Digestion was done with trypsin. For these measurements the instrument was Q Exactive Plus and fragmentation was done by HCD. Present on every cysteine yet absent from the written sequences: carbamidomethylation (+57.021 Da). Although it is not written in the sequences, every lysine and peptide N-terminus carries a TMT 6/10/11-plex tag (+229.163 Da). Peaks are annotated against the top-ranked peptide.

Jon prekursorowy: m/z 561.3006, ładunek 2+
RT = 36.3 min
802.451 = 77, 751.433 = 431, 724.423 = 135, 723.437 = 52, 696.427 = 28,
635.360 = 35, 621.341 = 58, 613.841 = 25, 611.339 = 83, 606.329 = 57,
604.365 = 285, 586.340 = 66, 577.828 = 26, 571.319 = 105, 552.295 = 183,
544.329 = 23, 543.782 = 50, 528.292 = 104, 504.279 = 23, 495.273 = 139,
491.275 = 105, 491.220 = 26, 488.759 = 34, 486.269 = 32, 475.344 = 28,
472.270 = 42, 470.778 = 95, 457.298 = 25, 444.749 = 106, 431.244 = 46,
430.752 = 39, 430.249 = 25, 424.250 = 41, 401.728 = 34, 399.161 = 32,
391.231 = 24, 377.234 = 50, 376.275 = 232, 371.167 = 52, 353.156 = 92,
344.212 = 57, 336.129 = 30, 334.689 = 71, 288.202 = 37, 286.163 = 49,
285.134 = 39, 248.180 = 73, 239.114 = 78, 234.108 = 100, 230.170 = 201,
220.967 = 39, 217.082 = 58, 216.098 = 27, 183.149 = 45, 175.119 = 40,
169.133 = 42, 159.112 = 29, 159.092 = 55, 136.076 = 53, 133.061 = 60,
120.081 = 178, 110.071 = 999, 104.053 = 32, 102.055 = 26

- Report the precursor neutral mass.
  1120.587 Da; that is (m/z − 1.00728) times 2.

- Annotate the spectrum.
  y1+ +N = 133.061, y2+ +T = 234.108, y3+ +H = 371.167, b1+ +N = 344.212, b3+ +FL = 604.365, b4+ +F = 751.433, b5++ +H = 444.749, b6++ +T = 495.273, y2-H2O+ = 216.098, y2-NH3+ = 217.082, y3-H2O+ = 353.156, b6-H2O++ = 486.269, a4+ = 723.437, prec-H2O++ = 552.295, internal-HT = 239.114, internal-FH = 285.134, imm. H = 110.071, imm. F = 120.081, whole tag = 230.170

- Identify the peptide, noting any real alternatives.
  1) NFLFHTN - firm, 98%